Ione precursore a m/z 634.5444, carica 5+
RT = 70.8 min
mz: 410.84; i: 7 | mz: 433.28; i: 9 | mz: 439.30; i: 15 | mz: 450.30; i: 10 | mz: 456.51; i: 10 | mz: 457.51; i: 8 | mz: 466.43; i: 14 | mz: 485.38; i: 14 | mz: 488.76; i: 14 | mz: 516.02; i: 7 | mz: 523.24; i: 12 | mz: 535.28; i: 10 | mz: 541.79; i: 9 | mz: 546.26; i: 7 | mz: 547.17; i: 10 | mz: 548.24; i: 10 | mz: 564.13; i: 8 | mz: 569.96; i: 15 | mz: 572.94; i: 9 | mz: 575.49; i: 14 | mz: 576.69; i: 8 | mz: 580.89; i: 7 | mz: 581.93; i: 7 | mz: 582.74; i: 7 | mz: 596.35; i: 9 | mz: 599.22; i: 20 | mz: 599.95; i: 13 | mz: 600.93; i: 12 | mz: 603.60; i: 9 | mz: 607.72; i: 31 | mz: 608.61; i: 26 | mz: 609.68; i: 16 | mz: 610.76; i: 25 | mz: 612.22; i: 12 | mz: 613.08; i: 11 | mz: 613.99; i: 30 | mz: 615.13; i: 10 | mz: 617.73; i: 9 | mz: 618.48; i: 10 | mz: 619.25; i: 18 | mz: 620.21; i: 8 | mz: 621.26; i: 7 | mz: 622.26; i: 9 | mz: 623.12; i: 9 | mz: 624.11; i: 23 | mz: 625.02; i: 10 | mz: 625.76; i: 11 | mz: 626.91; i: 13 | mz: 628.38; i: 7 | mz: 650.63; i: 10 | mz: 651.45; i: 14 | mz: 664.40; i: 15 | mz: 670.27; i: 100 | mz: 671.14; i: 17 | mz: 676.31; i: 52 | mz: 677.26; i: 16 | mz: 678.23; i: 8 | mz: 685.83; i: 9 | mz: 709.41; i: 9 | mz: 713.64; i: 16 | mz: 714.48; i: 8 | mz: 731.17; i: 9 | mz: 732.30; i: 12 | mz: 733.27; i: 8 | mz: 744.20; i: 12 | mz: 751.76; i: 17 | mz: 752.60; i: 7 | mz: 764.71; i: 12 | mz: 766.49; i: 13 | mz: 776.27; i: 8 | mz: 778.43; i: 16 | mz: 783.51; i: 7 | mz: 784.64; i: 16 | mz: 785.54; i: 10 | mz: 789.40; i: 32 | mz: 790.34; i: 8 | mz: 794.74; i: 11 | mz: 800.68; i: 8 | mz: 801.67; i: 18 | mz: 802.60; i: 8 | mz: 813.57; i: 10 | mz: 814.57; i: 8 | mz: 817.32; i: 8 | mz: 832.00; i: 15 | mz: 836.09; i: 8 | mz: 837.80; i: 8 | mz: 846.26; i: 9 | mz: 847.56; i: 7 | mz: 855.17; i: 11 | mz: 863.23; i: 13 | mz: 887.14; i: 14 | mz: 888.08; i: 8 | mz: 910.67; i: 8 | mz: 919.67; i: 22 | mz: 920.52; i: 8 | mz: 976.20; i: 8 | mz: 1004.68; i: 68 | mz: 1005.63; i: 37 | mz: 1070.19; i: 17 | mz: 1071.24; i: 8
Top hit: (+57.02)-SRPHENVVVSPHGIASILGMLQLGADGKTK 70%
Measured neutral mass: 3167.686 Da
Fragment ions: y4+ = 433.28; b4+ = 535.28; y6+ = 619.25; y6+ isotope = 620.21; b19+++ = 670.27; y7+ = 676.31; y7+ isotope = 677.26; y15++ = 766.49; b6+ = 778.43; y8+ = 789.40; y8+ isotope = 790.34; y18++ = 887.14; b17++ = 919.67; b19++ = 1004.68; b20++ = 1070.19

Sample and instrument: Digest: trypsin. MS/MS fragmentation: CID. Fragments were measured at unit resolution, so match them within 0.5 m/z.